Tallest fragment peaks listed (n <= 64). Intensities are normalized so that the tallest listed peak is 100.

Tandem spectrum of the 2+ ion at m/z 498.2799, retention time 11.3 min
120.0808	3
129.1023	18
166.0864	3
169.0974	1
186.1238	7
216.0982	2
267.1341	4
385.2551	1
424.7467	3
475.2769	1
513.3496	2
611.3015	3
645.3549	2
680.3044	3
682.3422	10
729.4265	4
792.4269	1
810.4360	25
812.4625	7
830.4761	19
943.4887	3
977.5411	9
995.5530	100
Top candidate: GKKAKSETF
Match confidence: 99%
Runners-up: none
Modifications: none
Calculated mass: 994.5447 Da
Precursor error: +0.5 ppm
Share of listed intensity explained: 83%
Bonds covered: 6 of 8
Taxon: Homo sapiens
Observed mass: 994.545 Da
Ions assigned: 995.5530 [precursor], 810.4360 [y7], 830.4761 [b8], 682.3422 [y6], 186.1238 [b2], 812.4625 [b8-H2O], 267.1341 [y2], 729.4265 [b7], 166.0864 [y1], 611.3015 [y5], 120.0808 [Imm-F], 513.3496 [b5], 385.2551 [b4], 169.0974 [b2-NH3], 792.4269 [y7-H2O]

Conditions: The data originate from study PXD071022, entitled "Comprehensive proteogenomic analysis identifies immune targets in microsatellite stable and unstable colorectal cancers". The sample under study is from Homo sapiens. Sample details: material: primary tumor tissue (colon); clinical group: colorectal adenocarcinoma; extract: HLA class I peptides (W6/32 immunoprecipitation). A protease was not used on the sample before the peptides were measured. What were the spectra measured on? Orbitrap Ascend.